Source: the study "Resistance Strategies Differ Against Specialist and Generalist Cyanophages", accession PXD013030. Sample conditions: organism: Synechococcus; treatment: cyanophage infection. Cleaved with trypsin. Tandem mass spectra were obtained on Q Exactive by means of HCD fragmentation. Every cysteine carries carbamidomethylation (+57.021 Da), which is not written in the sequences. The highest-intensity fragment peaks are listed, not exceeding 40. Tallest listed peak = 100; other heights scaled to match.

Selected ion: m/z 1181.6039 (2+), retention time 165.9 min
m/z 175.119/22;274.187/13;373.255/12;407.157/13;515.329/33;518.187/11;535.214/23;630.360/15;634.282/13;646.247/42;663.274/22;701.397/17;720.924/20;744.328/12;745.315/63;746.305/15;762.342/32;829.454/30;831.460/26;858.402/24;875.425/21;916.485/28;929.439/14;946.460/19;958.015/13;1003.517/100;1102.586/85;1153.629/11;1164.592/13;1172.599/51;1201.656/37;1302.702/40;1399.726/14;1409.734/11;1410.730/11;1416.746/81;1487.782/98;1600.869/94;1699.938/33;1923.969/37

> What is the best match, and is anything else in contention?
#1 QYDQQVLANTVVSSGAADAAVVR | very high

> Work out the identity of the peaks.
175.119 [y1], 274.187 [y2], 373.255 [y3], 407.157 [b3], 515.329 [y5], 518.187 [b4-NH3], 535.214 [b4], 630.360 [y6], 646.247 [b5-NH3], 663.274 [b5], 701.397 [y7], 744.328 [b6-H2O], 745.315 [b6-NH3], 762.342 [b6], 829.454 [y9], 858.402 [b7-NH3], 875.425 [b7], 916.485 [y10], 929.439 [b8-NH3], 946.460 [b8], 1003.517 [y11], 1102.586 [y12], 1172.599 [parent-H2O++], 1201.656 [y13], 1302.702 [y14], 1399.726 [y15-NH3], 1416.746 [y15], 1487.782 [y16], 1600.869 [y17], 1699.938 [y18]

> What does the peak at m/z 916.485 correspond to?
m/z 916.485 is assigned as y10, that is, the last 10 residues (SGAADAAVVR), charge 1+.

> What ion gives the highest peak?
Ion y11 is the peak at m/z 1003.517: the last 11 residues (SSGAADAAVVR), charge 1+.

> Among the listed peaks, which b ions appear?
b3, b4, b5, b6, b7 and b8.

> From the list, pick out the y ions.
y1, y2, y3, y5, y6, y7, y9, y10, y11, y12, y13, y14, y15, y16, y17 and y18.